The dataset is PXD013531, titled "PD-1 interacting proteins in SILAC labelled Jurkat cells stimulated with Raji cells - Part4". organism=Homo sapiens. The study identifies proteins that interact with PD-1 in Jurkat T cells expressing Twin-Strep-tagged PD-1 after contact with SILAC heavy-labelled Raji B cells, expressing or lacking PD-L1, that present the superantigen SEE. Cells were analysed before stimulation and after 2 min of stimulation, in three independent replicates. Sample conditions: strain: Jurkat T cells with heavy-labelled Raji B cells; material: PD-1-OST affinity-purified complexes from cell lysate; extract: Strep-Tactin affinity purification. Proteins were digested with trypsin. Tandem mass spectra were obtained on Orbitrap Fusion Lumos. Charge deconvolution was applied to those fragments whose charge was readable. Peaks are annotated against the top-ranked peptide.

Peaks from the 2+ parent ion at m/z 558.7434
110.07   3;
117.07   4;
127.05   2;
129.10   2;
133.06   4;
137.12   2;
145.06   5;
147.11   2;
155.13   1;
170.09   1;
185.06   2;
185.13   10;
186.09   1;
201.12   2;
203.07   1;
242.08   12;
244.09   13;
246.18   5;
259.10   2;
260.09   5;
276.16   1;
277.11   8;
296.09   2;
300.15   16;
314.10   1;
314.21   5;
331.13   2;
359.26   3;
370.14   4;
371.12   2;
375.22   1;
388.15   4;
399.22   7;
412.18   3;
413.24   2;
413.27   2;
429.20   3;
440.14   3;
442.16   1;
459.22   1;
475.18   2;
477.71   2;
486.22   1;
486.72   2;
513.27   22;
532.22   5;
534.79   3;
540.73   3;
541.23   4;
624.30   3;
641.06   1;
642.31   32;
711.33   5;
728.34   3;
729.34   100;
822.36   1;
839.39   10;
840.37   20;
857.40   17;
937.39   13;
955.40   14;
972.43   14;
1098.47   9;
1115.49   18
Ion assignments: nothing assigned
First choice: unidentified